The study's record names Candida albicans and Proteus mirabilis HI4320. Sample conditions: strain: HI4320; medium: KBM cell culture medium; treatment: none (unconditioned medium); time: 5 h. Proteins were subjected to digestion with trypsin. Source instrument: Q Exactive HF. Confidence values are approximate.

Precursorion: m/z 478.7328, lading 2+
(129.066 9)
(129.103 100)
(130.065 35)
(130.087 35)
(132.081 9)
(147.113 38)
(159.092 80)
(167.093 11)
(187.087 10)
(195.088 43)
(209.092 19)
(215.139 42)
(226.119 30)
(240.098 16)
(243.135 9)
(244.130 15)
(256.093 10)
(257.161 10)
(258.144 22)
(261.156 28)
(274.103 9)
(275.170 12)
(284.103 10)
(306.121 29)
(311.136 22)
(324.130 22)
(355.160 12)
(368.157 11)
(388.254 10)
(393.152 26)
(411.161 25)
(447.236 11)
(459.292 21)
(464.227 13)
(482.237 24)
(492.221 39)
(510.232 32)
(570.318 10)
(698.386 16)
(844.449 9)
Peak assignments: y1-H2O 129.10, y1-NH3 130.09, y1 147.11, immonium W 159.09, a2 167.09, b2 195.09, y2-NH3 244.13, int GES-H2O 256.09, y2 261.16, int GES 274.10, b3-H2O 306.12, b3 324.13, b4-H2O 393.15, b4 411.16, y3 447.24, a5 482.24, b5-H2O 492.22, b5 510.23
Likeliest peptide: HGESVWNK
ID confidence: firm, 99%
Mass error: -0.1 ppm
Matched intensity: 62%
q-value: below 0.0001
Source protein: 2,3-bisphosphoglycerate-dependent phosphoglycerate mutase (gpmA, B4EST0)
Protein positions: 11-18
Protein's organism: Proteus mirabilis
Observed mass: 955.451 Da
Order taken from the database: H1-G2